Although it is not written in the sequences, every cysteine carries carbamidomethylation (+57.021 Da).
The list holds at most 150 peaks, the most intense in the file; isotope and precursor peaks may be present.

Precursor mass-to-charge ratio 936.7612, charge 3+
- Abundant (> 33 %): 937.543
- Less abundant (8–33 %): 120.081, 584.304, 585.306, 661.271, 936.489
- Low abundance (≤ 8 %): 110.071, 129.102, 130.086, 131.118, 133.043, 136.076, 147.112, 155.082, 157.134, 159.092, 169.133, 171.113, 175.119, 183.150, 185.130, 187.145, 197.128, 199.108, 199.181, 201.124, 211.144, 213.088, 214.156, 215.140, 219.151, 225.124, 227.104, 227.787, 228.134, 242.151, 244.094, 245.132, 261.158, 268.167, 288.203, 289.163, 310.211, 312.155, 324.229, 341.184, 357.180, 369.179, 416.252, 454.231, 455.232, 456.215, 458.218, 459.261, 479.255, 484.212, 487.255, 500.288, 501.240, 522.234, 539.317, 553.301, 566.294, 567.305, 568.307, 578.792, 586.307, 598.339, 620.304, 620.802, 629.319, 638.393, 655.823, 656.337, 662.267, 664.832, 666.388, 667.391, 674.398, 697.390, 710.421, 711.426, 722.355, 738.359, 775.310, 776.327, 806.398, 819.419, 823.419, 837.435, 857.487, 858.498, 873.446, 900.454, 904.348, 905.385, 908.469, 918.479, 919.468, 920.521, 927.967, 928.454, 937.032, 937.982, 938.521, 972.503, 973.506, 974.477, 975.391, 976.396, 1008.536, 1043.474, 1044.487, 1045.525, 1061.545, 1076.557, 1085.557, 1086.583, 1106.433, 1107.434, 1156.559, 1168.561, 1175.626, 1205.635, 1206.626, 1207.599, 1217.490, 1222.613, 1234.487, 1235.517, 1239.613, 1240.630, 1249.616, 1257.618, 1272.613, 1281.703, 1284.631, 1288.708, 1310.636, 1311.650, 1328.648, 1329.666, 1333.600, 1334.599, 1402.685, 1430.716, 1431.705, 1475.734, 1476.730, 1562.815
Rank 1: IISHFSQDDLTAFVQMAENPCNDR (secure, 98%)
Molecular formula: C119H182N34O41S2; Mass error: -0.9 ppm; Intensity explained: 24%; Cleavages seen: 14 of 23; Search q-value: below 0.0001; Protein: Activating signal cointegrator 1 complex subunit 3 (Ascc3, E9PZJ8); Residues: 137-160; Species: Mus musculus; Precursor neutral mass: 2807.262 Da
Annotation: imm(H) 110.071, imm(F) 120.081, imm(C(cam)) 133.043, y1 175.119, a2 199.181, b8-NH3^2+ 456.215, b9^2+ 522.234, b10^2+ 578.792, b5 598.339, b11-H2O^2+ 620.304, b11-H2O^2+ isotope 620.802, b11^2+ 629.319, b12-H2O^2+ 655.823, y5 661.271, b12^2+ 664.832, b13^2+ 738.359, y6 775.310, y13^2+ 776.327, a8 900.454, y7 904.348, b8 928.454, y8 975.391, y8 isotope 976.396, b9 1043.474, y9 1106.433, y9 isotope 1107.434, b10 1156.559, y10-NH3 1217.490, y10 1234.487, b11-H2O 1239.613, b11 1257.618, b12-H2O 1310.636, b12-H2O isotope 1311.650, b12 1328.648, b13 1475.734, b13 isotope 1476.730

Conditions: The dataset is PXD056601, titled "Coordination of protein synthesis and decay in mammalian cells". In terms of species, the sample is from Mus musculus. The protease used was trypsin. Spectra were acquired by HCD fragmentation; the instrument was Orbitrap Exploris 480.